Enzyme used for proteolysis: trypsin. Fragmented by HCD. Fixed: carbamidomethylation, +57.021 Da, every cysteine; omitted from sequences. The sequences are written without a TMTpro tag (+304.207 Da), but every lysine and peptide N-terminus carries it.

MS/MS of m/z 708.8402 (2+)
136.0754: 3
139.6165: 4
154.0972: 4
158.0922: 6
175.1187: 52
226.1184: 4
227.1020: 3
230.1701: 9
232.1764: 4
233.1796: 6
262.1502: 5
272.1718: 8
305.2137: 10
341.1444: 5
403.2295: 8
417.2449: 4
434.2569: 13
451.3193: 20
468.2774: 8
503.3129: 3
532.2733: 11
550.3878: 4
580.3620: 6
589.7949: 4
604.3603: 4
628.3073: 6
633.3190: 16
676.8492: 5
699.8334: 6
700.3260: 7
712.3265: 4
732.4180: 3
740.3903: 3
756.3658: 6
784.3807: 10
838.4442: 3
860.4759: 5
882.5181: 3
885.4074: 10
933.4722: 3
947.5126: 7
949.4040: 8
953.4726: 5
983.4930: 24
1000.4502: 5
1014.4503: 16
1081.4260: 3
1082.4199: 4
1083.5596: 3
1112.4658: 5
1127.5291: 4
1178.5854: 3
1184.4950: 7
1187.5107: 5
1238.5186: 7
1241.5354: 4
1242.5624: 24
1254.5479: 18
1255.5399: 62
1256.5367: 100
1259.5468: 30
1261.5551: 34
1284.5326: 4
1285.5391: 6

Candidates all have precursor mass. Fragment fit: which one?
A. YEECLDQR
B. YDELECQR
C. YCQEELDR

Answer: C (YCQEELDR). The b and y ion matches total 4 for A, 4 for B and 11 for C.

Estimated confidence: high, 99%
Peak annotations:
175.1187,y1
1242.5624,b7
1014.4503,b5
532.2733,y4
885.4074,b4
305.2137,cleaved tag
468.2774,b1
949.4040,y7
403.2295,y3
700.3260,precursor-NH3^2+
756.3658,b3
158.0922,y1-NH3
628.3073,b2
699.8334,precursor-H2O^2+
1127.5291,b6
136.0754,Imm-Y